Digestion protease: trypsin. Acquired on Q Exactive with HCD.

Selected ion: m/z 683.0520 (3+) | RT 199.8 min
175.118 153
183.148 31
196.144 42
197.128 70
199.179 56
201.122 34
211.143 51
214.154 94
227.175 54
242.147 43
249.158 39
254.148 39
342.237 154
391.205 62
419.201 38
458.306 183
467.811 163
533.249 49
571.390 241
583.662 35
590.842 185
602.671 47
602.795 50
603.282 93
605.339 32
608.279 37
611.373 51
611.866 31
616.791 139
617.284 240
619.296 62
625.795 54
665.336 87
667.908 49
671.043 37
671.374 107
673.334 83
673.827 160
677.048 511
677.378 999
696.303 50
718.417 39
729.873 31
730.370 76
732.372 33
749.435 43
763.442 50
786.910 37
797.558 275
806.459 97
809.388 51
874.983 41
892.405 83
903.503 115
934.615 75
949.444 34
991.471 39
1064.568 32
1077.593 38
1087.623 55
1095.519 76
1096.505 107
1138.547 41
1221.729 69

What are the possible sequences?
QLGHNYIGTEHLLLGLIR
Estimated confidence: 0.99

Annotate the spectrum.
y1 at 175.118; y4 at 458.306; y5 at 571.390; y7 at 797.558; y8 at 934.615; y8^2 at 467.811; y11 at 1221.729; y12^2 at 667.908; y13^2 at 749.435; y14^2 at 806.459; y15^2 at 874.983; y15^3 at 583.662; y16^2 at 903.503; y16^3 at 602.671; b2 at 242.147; b11^2 at 625.795; b4-NH3 at 419.201; b5-NH3 at 533.249; b6-NH3 at 696.303; b7-NH3 at 809.388; b10-H2O at 1095.519; b10-NH3 at 1096.505; b11-H2O^2 at 616.791; b11-NH3^2 at 617.284; b12-H2O^2 at 673.334; b12-NH3^2 at 673.827; b13-H2O^2 at 729.873; b13-NH3^2 at 730.370; b14-NH3^2 at 786.910; a2 at 214.154; prec-H2O^3 at 677.048; prec-NH3^3 at 677.378; internal LL-CO at 199.179; internal LL at 227.175